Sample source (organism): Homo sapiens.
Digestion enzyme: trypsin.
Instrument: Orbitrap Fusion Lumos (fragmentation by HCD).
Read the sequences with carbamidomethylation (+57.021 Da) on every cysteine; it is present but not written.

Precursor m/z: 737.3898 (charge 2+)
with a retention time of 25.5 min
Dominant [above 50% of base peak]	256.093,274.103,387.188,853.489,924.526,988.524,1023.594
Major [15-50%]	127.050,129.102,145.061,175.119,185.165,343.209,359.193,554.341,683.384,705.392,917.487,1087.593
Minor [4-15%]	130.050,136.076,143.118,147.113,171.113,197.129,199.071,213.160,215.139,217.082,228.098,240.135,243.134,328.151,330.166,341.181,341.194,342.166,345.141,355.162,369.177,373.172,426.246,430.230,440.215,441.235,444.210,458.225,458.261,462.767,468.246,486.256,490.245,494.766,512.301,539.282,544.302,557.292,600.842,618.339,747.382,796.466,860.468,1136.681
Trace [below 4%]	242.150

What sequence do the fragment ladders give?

A neutral mass of 1472.765 Da follows from the precursor at m/z 737.3898 with charge 2+.

Stepping through the y ions from the C-terminus, beginning from water plus a proton (19.018):
y1 175.119: +156.101 = R
y3 343.209: +168.090 = possibly A + P
y4 490.245: +147.036 = M(+15.99)
y5 618.339: +128.094 = K
y6 747.382: +129.043 = E
y7 860.468: +113.086 = L/I
y8 917.487: +57.019 = G
y9 988.524: +71.037 = A
y10 1087.593: +99.069 = V
Spacing between the final y ion and MH+: 386.18 = a gap (residues unknown)

From a start of one proton (1.007), the b ions read from the N-terminal end:
b2 145.061: +144.054 = possibly G + S
b3 274.103: +129.042 = E
b4 387.188: +113.085 = L/I
b5 486.256: +99.068 = V
b6 557.292: +71.036 = A

Together the steps give [144.054]ELVAGLEKM[Oxidation][168.090]R, with each open stretch written as its mass. Leu and Ile weigh the same, so both are written L.

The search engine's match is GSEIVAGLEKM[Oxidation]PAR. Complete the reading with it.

Gap 144.054 -> GS (144.053)
Gap 168.090 -> PA (168.090)
Its calculated mass is 1472.766 Da, and the precursor gives 1472.765.

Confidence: 0.99
Ions assigned: 175.12 [y1], 343.21 [y3], 490.25 [y4], 618.34 [y5], 747.38 [y6], 860.47 [y7], 917.49 [y8], 988.52 [y9], 494.77 [y9^2], 1087.59 [y10], 544.30 [y10^2], 600.84 [y11^2], 145.06 [b2], 274.10 [b3], 387.19 [b4], 486.26 [b5], 557.29 [b6], 426.25 [y4-CH4SO], 554.34 [y5-CH4SO], 683.38 [y6-CH4SO], 796.47 [y7-CH4SO], 853.49 [y8-CH4SO], 924.53 [y9-CH4SO], 462.77 [y9-CH4SO^2], 1023.59 [y10-CH4SO], 512.30 [y10-CH4SO^2], 1136.68 [y11-CH4SO], 127.05 [b2-H2O], 256.09 [b3-H2O], 369.18 [b4-H2O], 468.25 [b5-H2O], 539.28 [b6-H2O], 359.19 [a4], 458.26 [a5], 705.39 [precursor-CH4SO^2], 143.12 [int(VA-CO)], 171.11 [int(VA)], 185.17 [int(IV-CO)], 199.07 [int(SE-H2O)], 213.16 [int(IV)], 215.14 [int(EI-CO)], 217.08 [int(SE)], 242.15 [int(AGL)], 243.13 [int(EI)], 330.17 [int(SEI)]